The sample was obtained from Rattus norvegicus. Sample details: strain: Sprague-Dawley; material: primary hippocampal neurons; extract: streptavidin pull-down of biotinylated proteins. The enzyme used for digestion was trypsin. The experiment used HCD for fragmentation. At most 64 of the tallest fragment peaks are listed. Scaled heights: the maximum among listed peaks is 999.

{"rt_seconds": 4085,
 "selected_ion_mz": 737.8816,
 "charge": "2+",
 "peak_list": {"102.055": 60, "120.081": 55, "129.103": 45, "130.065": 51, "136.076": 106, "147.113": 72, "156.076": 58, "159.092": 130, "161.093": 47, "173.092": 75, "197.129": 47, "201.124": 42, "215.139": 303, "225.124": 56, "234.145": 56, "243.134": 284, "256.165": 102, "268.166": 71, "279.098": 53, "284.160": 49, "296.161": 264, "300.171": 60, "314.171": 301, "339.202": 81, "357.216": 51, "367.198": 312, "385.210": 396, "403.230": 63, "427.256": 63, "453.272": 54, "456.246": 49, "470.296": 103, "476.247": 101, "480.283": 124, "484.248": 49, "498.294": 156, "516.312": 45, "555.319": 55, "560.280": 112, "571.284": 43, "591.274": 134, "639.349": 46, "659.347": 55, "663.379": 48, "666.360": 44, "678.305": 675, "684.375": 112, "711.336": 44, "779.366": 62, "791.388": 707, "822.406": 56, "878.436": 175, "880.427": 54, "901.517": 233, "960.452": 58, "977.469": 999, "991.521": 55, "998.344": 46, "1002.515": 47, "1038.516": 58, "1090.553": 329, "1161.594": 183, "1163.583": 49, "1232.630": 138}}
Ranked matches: {"ELAALWLSDNQSK": "very high"}
PTMs: none | Elemental formula: C65H103N17O22 | Theoretical neutral mass: 1473.7464 Da | Error: +1.6 ppm | Share of listed intensity explained: 74% | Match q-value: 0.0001 | Precursor neutral mass: 1473.749 Da | Stretches of unproven order: E1-L2, N10-Q11
Explained peaks: a_1 (102.055), y_1-H2O (129.103), y_1 (147.113), immonium W (159.092), internal-LS (201.124), a_2 (215.139), b_2-H2O (225.124), y_2 (234.145), b_2 (243.134), internal-LAA (256.165), b_3-H2O (296.161), internal-LW (300.171), b_3 (314.171), a_4 (357.216), b_4-H2O (367.198), b_4 (385.210), a_5 (470.296), y_4 (476.247), b_5-H2O (480.283), b_5 (498.294), y_5 (591.274), b_6-H2O (666.360), y_6 (678.305), b_6 (684.375), y_7 (791.388), y_8-NH3 (960.452), y_8 (977.469), y_9 (1090.553), y_10 (1161.594), y_11 (1232.630)